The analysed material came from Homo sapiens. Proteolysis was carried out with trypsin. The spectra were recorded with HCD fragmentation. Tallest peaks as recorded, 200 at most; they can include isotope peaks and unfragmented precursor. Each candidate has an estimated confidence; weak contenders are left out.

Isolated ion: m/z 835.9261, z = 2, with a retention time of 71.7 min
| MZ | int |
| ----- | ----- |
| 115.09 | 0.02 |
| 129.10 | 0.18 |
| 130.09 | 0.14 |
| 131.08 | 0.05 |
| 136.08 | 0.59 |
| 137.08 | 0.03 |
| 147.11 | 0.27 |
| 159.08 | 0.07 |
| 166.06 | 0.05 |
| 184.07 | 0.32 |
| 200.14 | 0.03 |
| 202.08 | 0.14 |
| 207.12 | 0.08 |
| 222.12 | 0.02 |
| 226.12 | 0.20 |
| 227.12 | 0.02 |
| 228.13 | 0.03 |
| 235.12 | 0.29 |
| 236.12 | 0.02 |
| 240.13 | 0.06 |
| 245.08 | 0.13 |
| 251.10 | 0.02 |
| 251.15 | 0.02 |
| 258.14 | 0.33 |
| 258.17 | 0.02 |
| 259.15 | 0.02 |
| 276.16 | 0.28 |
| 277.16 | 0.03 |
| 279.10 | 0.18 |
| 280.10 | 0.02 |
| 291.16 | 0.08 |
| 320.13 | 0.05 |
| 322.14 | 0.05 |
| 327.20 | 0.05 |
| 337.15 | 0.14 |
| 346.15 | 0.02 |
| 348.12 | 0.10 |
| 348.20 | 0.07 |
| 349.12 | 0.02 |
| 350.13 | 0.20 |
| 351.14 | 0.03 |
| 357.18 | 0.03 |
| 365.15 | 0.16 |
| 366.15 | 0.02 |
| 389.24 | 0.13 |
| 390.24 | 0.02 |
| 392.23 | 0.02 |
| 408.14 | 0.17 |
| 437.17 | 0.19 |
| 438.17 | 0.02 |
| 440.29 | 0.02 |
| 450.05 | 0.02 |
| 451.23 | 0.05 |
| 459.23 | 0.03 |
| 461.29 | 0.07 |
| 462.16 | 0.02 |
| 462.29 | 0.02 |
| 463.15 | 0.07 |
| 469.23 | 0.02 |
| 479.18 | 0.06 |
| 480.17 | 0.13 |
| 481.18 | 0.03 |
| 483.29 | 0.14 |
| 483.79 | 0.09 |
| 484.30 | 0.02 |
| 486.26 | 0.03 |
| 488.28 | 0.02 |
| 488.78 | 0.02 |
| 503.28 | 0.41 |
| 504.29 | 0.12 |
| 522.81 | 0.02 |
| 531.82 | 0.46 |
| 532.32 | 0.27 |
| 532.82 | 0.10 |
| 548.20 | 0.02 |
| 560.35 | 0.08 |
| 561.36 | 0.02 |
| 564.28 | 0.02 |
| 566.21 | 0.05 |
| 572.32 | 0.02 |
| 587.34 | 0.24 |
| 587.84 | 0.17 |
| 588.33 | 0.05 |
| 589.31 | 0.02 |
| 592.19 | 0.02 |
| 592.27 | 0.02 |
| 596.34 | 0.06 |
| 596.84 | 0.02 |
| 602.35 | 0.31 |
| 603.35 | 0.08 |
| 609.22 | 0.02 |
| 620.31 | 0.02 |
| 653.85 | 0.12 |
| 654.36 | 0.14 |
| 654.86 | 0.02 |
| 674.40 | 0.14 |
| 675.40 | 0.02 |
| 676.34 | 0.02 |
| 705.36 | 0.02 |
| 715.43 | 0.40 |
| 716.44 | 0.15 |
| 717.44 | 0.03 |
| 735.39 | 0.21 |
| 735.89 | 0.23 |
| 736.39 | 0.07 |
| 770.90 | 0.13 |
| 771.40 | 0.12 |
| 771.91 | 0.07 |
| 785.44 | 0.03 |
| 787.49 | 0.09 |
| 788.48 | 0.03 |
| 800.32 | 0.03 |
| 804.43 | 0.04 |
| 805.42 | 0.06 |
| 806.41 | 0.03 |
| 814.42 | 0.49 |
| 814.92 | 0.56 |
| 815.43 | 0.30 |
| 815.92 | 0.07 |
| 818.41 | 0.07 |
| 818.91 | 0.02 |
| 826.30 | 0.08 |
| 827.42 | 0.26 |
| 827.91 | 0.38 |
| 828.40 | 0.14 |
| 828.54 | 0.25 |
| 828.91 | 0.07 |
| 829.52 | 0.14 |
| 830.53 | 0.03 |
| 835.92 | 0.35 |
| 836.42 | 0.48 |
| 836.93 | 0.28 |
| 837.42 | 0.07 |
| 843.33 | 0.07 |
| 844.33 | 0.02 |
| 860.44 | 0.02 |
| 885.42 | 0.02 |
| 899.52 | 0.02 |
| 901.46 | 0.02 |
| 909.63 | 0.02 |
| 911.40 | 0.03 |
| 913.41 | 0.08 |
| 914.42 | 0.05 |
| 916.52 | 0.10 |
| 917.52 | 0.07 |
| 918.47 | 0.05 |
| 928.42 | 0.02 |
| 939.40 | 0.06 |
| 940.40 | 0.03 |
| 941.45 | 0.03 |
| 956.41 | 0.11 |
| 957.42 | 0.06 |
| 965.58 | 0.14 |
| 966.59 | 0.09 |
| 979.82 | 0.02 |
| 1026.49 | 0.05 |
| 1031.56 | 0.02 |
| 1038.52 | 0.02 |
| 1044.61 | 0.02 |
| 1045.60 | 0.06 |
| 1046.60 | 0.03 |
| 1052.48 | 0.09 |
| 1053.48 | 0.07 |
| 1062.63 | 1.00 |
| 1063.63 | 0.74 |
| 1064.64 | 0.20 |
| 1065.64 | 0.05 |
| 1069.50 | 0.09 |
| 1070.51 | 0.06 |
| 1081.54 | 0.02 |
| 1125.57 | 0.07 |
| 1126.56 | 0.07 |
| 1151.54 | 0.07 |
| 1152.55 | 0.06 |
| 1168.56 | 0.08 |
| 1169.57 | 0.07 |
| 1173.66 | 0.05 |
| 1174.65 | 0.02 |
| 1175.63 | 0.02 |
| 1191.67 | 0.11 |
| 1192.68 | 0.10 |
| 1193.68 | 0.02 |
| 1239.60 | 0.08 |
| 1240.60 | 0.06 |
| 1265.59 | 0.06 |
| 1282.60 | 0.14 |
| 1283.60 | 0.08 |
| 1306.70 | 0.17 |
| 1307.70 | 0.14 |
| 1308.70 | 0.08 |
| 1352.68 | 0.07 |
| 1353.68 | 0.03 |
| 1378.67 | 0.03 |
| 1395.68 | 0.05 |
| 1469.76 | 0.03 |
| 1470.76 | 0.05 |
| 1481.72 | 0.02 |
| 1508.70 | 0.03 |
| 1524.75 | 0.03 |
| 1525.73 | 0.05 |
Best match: [Carbamyl]-SAYDEPHLLVNIEK
Estimated probability: 99%
Mods: carbamylation on the N-terminus
Theoretical neutral mass: 1669.8312 Da
Intensity explained: 73%
Bonds covered: 13 of 13
From protein: Myb/SANT-like DNA-binding domain-containing protein 4 (MSANTD4, Q8NCY6)
Order taken from the database: none
Fragment ions:
- 129.10: y1-H2O
- 130.09: y1-NH3
- 136.08: imm. Y
- 137.08: imm. Y isotope
- 147.11: y1
- 184.07: b2-H2O
- 200.14: internal-NI-CO
- 202.08: b2
- 207.12: internal-PH-CO
- 228.13: internal-NI
- 235.12: internal-PH
- 236.12: internal-PH isotope
- 245.08: internal-DE
- 251.10: internal-YD-CO
- 251.15: internal-HL
- 258.14: y2-H2O
- 259.15: y2-H2O isotope
- 276.16: y2
- 277.16: y2 isotope
- 279.10: internal-YD
- 280.10: internal-YD isotope
- 327.20: internal-LVN
- 337.15: a3
- 348.20: internal-PHL
- 350.13: internal-AYD
- 351.14: internal-AYD isotope
- 357.18: internal-NIE
- 365.15: b3
- 366.15: b3 isotope
- 389.24: y3
- 390.24: y3 isotope
- 408.14: internal-YDE
- 440.29: internal-LLVN
- 461.29: internal-PHLL
- 462.16: b4-H2O
- 462.29: internal-PHLL isotope
- 480.17: b4
- 481.18: b4 isotope
- 483.29: y8++
- 483.79: y8++ isotope
- 484.30: y8++ 2nd isotope
- 486.26: y4-NH3
- 503.28: y4
- 504.29: y4 isotope
- 522.81: y9-H2O++
- 531.82: y9++
- 532.32: y9++ isotope
- 532.82: y9++ 2nd isotope
- 560.35: internal-PHLLV
- 561.36: internal-PHLLV isotope
- 587.34: y10-H2O++
- 587.84: y10-H2O++ isotope
- 588.33: y10-H2O++ 2nd isotope
- 596.34: y10++
- 596.84: y10++ isotope
- 602.35: y5
- 603.35: y5 isotope
- 609.22: b5
- 653.85: y11++
- 654.36: y11++ isotope
- 654.86: y11++ 2nd isotope
- 674.40: internal-PHLLVN
- 675.40: internal-PHLLVN isotope
- 715.43: y6
- 716.44: y6 isotope
- 717.44: y6 2nd isotope
- 735.39: y12++
- 735.89: y12++ isotope
- 736.39: y12++ 2nd isotope
- 770.90: y13++
- 771.40: y13++ isotope
- 771.91: y13++ 2nd isotope
- 827.42: p-NH3++
- 827.91: p-NH3++ isotope
- 828.40: p-NH3++ 2nd isotope
- 828.91: p-NH3++ 3rd isotope
- 835.92: p++
- 836.42: p++ isotope
- 836.93: p++ 2nd isotope
- 837.42: p++ 3rd isotope
- 843.33: b7
- 844.33: b7 isotope
- 928.42: a8
- 956.41: b8
- 957.42: b8 isotope
- 965.58: y8
- 966.59: y8 isotope
- 1045.60: y9-NH3
- 1046.60: y9-NH3 isotope
- 1062.63: y9
- 1063.63: y9 isotope
- 1064.64: y9 2nd isotope
- 1065.64: y9 3rd isotope
- 1168.56: b10
- 1169.57: b10 isotope
- 1173.66: y10-H2O
- 1174.65: y10-H2O isotope
- 1191.67: y10
- 1192.68: y10 isotope
- 1265.59: b11-NH3
- 1282.60: b11
- 1283.60: b11 isotope
- 1306.70: y11
- 1307.70: y11 isotope
- 1308.70: y11 2nd isotope
- 1378.67: b12-NH3
- 1395.68: b12
- 1469.76: y12
- 1470.76: y12 isotope